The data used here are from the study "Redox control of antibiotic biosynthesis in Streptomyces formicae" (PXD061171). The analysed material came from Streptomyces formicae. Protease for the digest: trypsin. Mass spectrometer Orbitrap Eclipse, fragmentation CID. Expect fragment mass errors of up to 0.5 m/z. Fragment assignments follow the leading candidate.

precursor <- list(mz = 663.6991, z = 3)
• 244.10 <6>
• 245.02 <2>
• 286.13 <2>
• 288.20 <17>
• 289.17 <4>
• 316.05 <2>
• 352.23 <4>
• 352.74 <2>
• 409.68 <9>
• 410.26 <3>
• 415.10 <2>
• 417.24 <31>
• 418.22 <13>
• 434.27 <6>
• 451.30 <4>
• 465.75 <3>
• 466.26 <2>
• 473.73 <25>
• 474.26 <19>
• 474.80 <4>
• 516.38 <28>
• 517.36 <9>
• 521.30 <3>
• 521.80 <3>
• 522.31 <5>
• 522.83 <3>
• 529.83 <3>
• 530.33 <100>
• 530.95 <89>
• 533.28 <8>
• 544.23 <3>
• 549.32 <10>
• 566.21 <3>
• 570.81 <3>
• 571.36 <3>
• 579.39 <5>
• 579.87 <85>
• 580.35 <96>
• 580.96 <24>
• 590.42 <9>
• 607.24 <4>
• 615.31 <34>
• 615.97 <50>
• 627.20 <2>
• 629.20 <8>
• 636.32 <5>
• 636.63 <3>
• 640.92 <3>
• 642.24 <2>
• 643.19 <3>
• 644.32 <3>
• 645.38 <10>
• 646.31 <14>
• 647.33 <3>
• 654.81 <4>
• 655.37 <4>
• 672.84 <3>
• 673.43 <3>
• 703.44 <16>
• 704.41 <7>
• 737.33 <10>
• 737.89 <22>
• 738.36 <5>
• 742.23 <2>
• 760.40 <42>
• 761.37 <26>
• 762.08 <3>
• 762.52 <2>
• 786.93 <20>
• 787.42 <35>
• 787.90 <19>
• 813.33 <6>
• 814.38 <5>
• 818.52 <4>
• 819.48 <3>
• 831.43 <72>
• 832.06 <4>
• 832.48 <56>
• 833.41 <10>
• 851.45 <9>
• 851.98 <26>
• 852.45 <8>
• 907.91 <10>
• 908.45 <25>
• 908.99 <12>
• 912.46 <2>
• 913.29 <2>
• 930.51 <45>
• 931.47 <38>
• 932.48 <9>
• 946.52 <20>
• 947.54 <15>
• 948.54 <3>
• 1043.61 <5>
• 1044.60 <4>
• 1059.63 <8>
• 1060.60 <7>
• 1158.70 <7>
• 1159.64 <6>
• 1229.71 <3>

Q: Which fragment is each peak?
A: 288.20 y(2)+, 417.24 y(3)+, 516.38 y(4)+, 645.38 y(5)+, 760.40 y(6)+, 831.43 y(7)+, 930.51 y(8)+, 465.75 y(8)++, 1043.61 y(9)+, 522.31 y(9)++, 434.27 b(1)+, 533.28 b(2)+, 590.42 b(3)+, 703.44 b(4)+, 818.52 b(5)+, 946.52 b(6)+, 473.73 b(6)++, 1059.63 b(7)+, 530.33 b(7)++, 1158.70 b(8)+, 579.87 b(8)++, 1229.71 b(9)+, 615.31 b(9)++, 672.84 b(10)++, 737.89 b(11)++, 787.42 b(12)++, 851.45 b(13)++, 908.45 b(14)++, 517.36 y(4)+ iso1, 704.41 b(4)+ iso1, 761.37 y(6)+ iso1, 947.54 b(6)+ iso1, 1159.64 b(8)+ iso1

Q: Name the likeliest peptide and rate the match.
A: {"(+304.21)-EVGLDQLVADEVELR": 0.99}

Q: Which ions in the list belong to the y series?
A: y2, y3, y4, y5, y6, y7, y8 and y9.

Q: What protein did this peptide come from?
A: site-specific DNA-methyltransferase (adenine-specific) (KY5_6035, A0A291QHY2), residues 997 to 1011.